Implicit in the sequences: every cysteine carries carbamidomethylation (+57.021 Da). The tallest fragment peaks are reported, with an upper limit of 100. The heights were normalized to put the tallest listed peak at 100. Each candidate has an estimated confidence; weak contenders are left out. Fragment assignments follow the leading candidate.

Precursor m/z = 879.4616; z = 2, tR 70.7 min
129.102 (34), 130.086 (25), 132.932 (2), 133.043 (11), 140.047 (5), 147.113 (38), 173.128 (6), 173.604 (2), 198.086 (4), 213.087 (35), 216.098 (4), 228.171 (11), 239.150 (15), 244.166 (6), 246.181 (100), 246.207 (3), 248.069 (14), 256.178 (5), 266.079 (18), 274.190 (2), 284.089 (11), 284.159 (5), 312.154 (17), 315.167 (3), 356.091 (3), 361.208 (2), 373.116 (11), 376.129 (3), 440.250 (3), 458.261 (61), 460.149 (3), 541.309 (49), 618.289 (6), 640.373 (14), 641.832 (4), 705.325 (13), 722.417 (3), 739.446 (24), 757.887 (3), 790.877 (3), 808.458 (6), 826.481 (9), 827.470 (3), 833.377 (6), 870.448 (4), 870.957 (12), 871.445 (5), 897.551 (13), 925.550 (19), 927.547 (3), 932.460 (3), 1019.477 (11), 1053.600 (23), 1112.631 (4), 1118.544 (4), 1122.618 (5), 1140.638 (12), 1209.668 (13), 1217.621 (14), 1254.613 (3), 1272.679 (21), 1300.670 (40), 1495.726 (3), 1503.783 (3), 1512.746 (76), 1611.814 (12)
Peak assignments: 147.113 [y1]; 246.181 [y2]; 361.208 [y3]; 458.261 [y4]; 618.289 [y5]; 705.325 [y6]; 833.377 [y7]; 932.460 [y8]; 1019.477 [y9]; 1118.544 [y10]; 1217.621 [y11]; 256.178 [b2]; 541.309 [b5]; 640.373 [b6]; 739.446 [b7]; 826.481 [b8]; 925.550 [b9]; 1053.600 [b10]; 1140.638 [b11]; 1300.670 [b12]; 1512.746 [b14]; 1611.814 [b15]; 129.102 [y1-18]; 130.086 [y1-17]; 228.171 [y2-18]; 440.250 [y4-18]; 239.150 [b2-17]; 722.417 [b7-17]; 808.458 [b8-18]; 1122.618 [b11-18]; 641.832 [b12-18(2+)]; 1495.726 [b14-17]; 897.551 [a9]; 1272.679 [a12]; 870.448 [prec-18(2+)]; 870.957 [prec-17(2+)]; 198.086 [int QS-18]; 213.087 [int PD]; 216.098 [int QS]; 248.069 [int SC]; 312.154 [int PDV]; 315.167 [int SVQ]; 373.116 [int CPD]; 376.129 [int QSC]; 460.149 [int SCPD]; 133.043 [imm(C(cam))]
Proposed peptide: VRLGDVVSVQSCPDVK
Chance of being right: 0.99
Also possible: none
Molecular formula: C74H128N22O25S
Explained intensity: 89%
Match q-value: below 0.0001
Residues whose order the peaks leave open: V1-R2, L3-D5

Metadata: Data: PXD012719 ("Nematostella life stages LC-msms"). Taxonomy: Nematostella vectensis. Digestion: trypsin. Spectra were acquired by HCD fragmentation; the instrument was Q Exactive.